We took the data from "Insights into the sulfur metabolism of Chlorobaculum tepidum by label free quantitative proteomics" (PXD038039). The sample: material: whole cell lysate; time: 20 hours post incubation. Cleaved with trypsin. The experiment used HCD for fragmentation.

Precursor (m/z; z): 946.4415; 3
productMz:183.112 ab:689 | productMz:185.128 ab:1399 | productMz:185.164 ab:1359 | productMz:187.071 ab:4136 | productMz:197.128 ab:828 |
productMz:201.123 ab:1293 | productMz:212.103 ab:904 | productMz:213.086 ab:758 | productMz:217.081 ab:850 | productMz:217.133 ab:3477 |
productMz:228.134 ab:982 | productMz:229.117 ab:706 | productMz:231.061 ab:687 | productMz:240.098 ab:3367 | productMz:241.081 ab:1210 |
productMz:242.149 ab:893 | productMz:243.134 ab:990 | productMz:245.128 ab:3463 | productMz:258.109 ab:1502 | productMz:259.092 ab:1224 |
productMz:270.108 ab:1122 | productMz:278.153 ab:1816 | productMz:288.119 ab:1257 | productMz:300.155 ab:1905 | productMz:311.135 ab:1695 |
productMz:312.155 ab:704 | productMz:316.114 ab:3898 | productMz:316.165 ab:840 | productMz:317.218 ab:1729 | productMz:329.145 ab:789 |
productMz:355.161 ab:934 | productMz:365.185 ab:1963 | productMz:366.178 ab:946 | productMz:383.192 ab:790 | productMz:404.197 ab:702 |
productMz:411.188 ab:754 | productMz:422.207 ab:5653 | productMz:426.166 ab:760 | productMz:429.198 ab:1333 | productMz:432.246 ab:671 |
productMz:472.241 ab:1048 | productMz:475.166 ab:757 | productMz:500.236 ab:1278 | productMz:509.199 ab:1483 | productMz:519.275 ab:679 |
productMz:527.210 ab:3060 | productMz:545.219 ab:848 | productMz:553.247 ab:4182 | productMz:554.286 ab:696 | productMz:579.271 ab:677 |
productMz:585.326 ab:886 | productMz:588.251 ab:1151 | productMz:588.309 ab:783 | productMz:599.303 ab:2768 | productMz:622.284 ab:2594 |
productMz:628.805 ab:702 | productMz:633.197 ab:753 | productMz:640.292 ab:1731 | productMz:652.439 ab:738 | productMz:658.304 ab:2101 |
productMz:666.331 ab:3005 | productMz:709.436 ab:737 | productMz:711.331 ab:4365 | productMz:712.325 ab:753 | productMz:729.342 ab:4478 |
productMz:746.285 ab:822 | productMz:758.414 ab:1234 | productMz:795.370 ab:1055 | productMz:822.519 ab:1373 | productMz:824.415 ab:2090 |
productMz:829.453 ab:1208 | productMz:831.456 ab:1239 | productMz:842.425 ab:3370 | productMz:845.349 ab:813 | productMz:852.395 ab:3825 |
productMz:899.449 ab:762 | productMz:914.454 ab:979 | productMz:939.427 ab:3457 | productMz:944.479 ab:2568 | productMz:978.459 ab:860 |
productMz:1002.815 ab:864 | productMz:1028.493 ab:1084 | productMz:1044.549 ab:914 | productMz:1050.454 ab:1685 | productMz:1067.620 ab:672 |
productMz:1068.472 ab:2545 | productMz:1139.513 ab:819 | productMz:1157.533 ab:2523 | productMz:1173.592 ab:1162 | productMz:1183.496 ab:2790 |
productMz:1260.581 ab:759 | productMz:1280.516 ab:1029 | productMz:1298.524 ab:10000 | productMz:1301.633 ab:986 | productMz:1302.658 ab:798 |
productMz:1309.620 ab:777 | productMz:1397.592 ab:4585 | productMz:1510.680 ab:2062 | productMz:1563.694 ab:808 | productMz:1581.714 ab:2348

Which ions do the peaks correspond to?
278.153 -> y_2, 365.185 -> y_3, 422.207 -> y_4, 553.247 -> y_5, 666.331 -> y_6, 795.370 -> y_7, 852.395 -> y_8, 939.427 -> y_9, 1068.472 -> y_10, 1183.496 -> y_11, 1298.524 -> y_12, 1397.592 -> y_13, 1510.680 -> y_14, 1581.714 -> y_15, 258.109 -> b_2, 329.145 -> b_3, 545.219 -> b_5, 658.304 -> b_6, 729.342 -> b_7, 842.425 -> b_8, 899.449 -> b_9, 1028.493 -> b_10, 1157.533 -> b_11, 404.197 -> y_4-H2O, 1050.454 -> y_10-H2O, 1280.516 -> y_12-H2O, 1563.694 -> y_15-H2O, 240.098 -> b_2-H2O, 241.081 -> b_2-NH3, 311.135 -> b_3-H2O, 426.166 -> b_4-H2O, 527.210 -> b_5-H2O, 640.292 -> b_6-H2O, 711.331 -> b_7-H2O, 824.415 -> b_8-H2O, 1139.513 -> b_11-H2O, 1309.620 -> b_13-H2O, 185.128 -> int IA, 187.071 -> int AD, 201.123 -> int EV-CO, 217.081 -> int DT, 229.117 -> int EV, 231.061 -> int DD, 242.149 -> int AIG, 243.134 -> int EL, 259.092 -> int EE, 270.108 -> int ADT-H2O, 288.119 -> int ADT, 300.155 -> int IGE, 316.114 -> int GEE, 429.198 -> int IGEE

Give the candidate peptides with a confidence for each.
- EQADTIAIGEEVALVDDESGELMGSMK (almost certain, 99%)
Looks chimeric with: ATGRPLIISTGM[Oxidation]STMEEVDAAVNELGR (3+), giving 588.309 -> y_5, 709.436 -> b_7, 758.414 -> y_7, 822.519 -> b_8, 829.453 -> y_8, 944.479 -> y_9, 1067.620 -> b_11, 1301.633 -> y_12